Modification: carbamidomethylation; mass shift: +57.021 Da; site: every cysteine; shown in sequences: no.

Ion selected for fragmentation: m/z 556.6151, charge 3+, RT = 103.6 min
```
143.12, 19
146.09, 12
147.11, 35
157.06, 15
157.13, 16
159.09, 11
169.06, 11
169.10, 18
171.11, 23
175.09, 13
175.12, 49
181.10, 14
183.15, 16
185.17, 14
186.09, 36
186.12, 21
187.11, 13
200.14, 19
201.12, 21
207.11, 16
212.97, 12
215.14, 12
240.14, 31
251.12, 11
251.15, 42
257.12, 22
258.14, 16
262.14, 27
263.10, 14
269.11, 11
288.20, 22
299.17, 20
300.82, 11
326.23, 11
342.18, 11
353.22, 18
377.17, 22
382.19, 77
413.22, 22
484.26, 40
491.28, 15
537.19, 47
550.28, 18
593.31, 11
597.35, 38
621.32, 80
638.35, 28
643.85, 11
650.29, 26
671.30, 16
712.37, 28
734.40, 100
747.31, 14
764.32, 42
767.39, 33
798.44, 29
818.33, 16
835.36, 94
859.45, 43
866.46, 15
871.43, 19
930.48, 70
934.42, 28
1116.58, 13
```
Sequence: IHMPAALVANLCDDK
Estimated probability: 0.99
Other possibilities: -
Modified residues: only the fixed ones
Monoisotopic mass: 1666.8171 Da
Cleavages seen: 12 of 14
Protein: Choline dehydrogenase, mitochondrial (Chdh, Q6UPE0)
Position in protein: 93-107
Order not fixed by the main ion series: I1-H2, P4-A5
Fragment ions:
internal VA-CO	143.12
y1	147.11
internal PA	169.10
internal VA	171.11
internal AN	186.09
internal PAA	240.14
b2	251.15
y2	262.14
y4^2	269.11
internal ANL	299.17
internal PAAL	353.22
y3	377.17
b3	382.19
y4	537.19
b5	550.28
b6	621.32
y5	650.29
b7	734.40
y6-NH3	747.31
y6	764.32
y7-NH3	818.33
y7	835.36
y8	934.42
Likely interfering peptide: NVQAEEMVEFSSGLK, 3+, precursor 556.60. Ions: b3 342.18, y5 491.28, y6 638.35, b6 671.30, y7 767.39, y8 866.46

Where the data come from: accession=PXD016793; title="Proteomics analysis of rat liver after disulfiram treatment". The sample analysed here came from Rattus norvegicus. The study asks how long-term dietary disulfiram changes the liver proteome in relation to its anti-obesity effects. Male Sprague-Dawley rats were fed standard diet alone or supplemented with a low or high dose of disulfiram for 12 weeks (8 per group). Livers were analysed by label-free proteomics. The proteins were cleaved with trypsin. Instrument: Q Exactive, HCD.